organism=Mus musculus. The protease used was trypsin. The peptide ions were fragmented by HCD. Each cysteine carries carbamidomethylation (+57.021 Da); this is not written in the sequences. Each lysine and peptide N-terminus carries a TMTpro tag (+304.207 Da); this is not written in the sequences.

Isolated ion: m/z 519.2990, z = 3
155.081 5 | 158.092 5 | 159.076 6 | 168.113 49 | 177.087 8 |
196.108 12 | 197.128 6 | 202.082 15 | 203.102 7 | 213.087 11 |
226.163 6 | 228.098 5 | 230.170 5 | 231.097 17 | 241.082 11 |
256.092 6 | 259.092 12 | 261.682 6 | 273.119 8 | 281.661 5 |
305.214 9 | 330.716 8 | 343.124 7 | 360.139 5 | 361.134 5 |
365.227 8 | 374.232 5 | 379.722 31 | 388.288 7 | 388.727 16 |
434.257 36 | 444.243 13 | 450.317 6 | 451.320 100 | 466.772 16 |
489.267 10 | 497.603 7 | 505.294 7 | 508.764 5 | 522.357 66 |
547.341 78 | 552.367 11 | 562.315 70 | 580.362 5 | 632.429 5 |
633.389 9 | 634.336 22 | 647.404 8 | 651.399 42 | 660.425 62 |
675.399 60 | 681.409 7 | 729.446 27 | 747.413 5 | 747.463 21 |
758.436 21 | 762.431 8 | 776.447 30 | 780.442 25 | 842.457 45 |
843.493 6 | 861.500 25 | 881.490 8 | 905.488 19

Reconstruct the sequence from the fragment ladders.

Since the precursor at m/z 519.2990 has charge 3+, its neutral mass is 1554.875 Da.

y ladder from the C-terminus, baseline water + proton = 19.018:
y1 451.320: +432.302 = K(+304.21)
y2 522.357: +71.037 = A
y3 651.399: +129.042 = E
y4 780.442: +129.043 = E
y5 881.490: +101.048 = T
Intact peptide (MH+) less the final y ion: 674.39 = a gap, not read here

Series: b; read from: N-terminus; start: a proton (1.007):
b1 434.257: +433.250 = E with the terminal +304.21
b2 562.315: +128.058 = Q
b3 675.399: +113.084 = L/I
b4 776.447: +101.048 = T
b5 905.488: +129.041 = E
From: last b ion; to: whole peptide (MH+ - H2O); difference: 632.38 = a gap, not read here

Matched to EQLTEEAK, 1554.875 Da calc. Telling L from I takes more than these masses.

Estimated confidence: 0.99
Explained peaks: 203.10 int TE-CO, 213.09 int TE-H2O, 226.16 y1++, 231.10 int TE, 241.08 int EE-H2O, 259.09 int EE, 261.68 y2++, 305.21 cleaved tag, 360.14 int TEE, 434.26 b1, 451.32 y1, 522.36 y2, 562.32 b2, 633.39 y3-H2O, 647.40 a3, 651.40 y3, 675.40 b3, 758.44 b4-H2O, 762.43 y4-H2O, 776.45 b4, 780.44 y4, 881.49 y5, 905.49 b5